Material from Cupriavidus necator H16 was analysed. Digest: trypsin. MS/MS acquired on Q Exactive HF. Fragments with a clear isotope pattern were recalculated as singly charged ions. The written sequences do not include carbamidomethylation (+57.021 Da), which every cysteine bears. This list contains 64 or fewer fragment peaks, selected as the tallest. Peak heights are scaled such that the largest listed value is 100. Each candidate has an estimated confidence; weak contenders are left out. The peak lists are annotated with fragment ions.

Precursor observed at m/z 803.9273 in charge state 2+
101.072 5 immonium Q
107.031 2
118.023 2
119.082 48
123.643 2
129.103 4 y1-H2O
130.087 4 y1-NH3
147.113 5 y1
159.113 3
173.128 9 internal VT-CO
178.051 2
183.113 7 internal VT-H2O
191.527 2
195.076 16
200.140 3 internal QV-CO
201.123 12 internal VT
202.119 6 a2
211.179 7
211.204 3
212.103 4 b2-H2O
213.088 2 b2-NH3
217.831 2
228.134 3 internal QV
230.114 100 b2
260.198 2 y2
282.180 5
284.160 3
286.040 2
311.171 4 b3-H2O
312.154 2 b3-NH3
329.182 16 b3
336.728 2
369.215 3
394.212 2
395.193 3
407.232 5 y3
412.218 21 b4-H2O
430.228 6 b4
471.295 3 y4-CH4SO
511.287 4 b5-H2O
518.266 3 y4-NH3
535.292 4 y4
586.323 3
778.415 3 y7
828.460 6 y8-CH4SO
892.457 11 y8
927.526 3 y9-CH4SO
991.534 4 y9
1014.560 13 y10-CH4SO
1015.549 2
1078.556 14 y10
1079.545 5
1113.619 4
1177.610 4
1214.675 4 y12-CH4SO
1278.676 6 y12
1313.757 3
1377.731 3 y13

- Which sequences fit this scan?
  TQVTVSVNGSVQM(ox)LK
Match confidence: firm, 99%

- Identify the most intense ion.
  The signal at m/z 230.114 corresponds to b2, namely the first 2 residues (TQ), charge 1+.

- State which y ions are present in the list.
  y1, y2, y3, y4, y7, y8, y9, y10, y12 and y13.

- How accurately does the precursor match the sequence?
  Computed m/z 803.9271, giving +0.3 ppm error.